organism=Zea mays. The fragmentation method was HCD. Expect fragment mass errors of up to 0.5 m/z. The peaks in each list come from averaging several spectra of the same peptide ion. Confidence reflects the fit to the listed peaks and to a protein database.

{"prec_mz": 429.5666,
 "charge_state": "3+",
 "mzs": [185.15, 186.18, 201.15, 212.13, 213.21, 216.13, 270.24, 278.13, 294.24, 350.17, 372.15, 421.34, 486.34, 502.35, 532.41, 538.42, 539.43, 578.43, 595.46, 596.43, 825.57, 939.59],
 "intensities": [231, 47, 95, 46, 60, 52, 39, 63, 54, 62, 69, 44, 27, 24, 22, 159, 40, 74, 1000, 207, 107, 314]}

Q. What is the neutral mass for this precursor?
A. 1285.678 Da, where the mass equals 3 times (m/z − 1.00728).

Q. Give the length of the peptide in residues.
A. Number of residues: 11.

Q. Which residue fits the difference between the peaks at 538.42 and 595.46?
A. The spacing of 57.04 matches glycine (G), whose residue mass is 57.02.

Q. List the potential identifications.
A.
  LAYDTQGIIHR | 99%

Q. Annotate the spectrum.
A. {"213.21": "y3²⁺", "538.42": "y4", "595.46": "y5", "939.59": "y8", "185.15": "b2", "294.24": "y2-H2O", "539.43": "y4 13C", "596.43": "y5 13C"}

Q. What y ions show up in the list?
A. y3, y4, y5 and y8.

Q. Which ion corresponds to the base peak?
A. Identity of m/z 595.46: y5 - the last 5 residues (GIIHR), charge 1+.

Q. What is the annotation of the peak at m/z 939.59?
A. For m/z 939.59, the assignment is y8: the last 8 residues (DTQGIIHR), charge 1+.

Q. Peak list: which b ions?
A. b2.